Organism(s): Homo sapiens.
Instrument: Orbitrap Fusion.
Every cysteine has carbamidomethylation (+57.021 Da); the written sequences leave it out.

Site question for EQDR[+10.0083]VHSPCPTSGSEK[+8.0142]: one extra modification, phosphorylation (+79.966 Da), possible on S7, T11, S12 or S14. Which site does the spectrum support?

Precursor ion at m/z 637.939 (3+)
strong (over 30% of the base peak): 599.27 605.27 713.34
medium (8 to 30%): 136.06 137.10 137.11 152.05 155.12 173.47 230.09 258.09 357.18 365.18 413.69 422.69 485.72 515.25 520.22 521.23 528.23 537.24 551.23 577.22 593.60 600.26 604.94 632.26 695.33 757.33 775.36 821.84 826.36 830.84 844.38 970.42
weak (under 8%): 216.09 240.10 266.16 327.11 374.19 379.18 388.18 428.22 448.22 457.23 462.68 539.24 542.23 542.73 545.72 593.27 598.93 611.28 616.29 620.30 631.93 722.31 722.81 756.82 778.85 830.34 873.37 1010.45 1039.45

The site is S7: EQDR[+10.0083]VHS[+79.9663]PCPTSGSEK[+8.0142]. The signal assigned to y9++ at 485.72, y7 at 713.34 and y9 at 970.42 is compatible with S7 and not with T11. The site that agrees with y9++ at 485.72, y7 at 713.34 and y9 at 970.42 is S7 and not S12. Evidence: y9++ at 485.72, y7 at 713.34 and y9 at 970.42. Fits S7. Does not fit S14.

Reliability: very high
Explained peaks: 137.11 is y1-H2O | 155.12 is y1 | 230.09 is PC-CO internal | 240.10 is b2-H2O | 258.09 is PC internal | 266.16 is y2-H2O | 357.18 is y7++ | 379.18 is b6-H2O++ | 388.18 is b6++ | 422.69 is b7-H3PO4++ | 428.22 is y4 | 462.68 is b7-H2O++ | 485.72 is y9++ | 515.25 is y5 | 521.23 is b4-H2O | 539.24 is b4 | 551.23 is b9-H3PO4++ | 599.27 is y6-NH3 | 605.27 is p-H3PO4+++ | 616.29 is y6 | 620.30 is b5-H2O | 631.93 is p-H2O+++ | 632.26 is p-NH3+++ | 695.33 is y7-H2O | 713.34 is y7 | 722.31 is b13-H3PO4++ | 722.81 is b13-H3PO4++ M+1 | 775.36 is b6 | 778.85 is y14-H3PO4++ | 830.34 is b15-H3PO4++ | 830.84 is b15-H3PO4++ M+1 | 844.38 is b7-H3PO4 | 873.37 is y8 | 970.42 is y9 | 1039.45 is y10-H3PO4